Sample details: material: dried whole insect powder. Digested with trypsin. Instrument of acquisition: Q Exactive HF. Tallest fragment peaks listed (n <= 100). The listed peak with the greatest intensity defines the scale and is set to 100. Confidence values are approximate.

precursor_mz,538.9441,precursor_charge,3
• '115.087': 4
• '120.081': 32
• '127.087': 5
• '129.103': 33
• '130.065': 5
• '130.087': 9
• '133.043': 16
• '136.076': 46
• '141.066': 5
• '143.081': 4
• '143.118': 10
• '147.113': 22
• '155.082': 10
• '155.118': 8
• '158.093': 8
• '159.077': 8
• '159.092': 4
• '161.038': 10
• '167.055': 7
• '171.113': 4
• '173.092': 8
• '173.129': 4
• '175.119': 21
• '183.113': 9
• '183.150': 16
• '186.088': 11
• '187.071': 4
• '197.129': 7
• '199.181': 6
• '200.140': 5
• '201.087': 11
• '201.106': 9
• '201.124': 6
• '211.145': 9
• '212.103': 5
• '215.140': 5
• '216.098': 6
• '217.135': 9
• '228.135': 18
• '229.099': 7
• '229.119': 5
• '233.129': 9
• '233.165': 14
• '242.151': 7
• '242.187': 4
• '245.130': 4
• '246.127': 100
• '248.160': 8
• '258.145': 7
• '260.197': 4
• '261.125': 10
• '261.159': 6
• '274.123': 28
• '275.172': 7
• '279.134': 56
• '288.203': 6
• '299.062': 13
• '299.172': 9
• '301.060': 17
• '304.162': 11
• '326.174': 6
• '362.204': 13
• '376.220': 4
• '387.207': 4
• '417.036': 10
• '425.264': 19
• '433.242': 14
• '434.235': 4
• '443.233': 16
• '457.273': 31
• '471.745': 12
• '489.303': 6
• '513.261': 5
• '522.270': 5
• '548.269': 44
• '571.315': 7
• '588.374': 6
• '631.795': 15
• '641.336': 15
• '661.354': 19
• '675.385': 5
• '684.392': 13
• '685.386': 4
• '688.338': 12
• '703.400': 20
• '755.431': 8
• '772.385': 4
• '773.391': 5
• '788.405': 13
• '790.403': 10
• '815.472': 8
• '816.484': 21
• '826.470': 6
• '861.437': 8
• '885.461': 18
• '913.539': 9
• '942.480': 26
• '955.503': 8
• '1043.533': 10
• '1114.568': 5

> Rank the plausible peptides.
C(cam)IINATGPFTDHIR
Estimated confidence: 99%

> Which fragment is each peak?
175.119 y(1) | 288.203 y(2) | 425.264 y(3) | 641.336 y(5) | 788.405 y(6) | 885.461 y(7) | 443.233 y(7)++ | 942.480 y(8) | 471.745 y(8)++ | 1043.533 y(9) | 522.270 y(9)++ | 1114.568 y(10) | 274.123 b(2) | 387.207 b(3) | 158.093 y(1)-NH3 | 513.261 y(9)-H2O++ | 133.043 a(1) | 246.127 a(2) | 299.172 int. INA | 120.081 imm F

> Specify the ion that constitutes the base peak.
The ion at m/z 246.127 is a(2), corresponding to the first 2 residues (CI), charge 1+, minus CO.

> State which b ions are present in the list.
b2 and b3.

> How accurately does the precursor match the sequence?
Referenced to the computed m/z of 538.9401, the error is +7.5 ppm.

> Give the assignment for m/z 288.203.
mz=288.203; ion=y(2); description=the last 2 residues (IR), charge 1+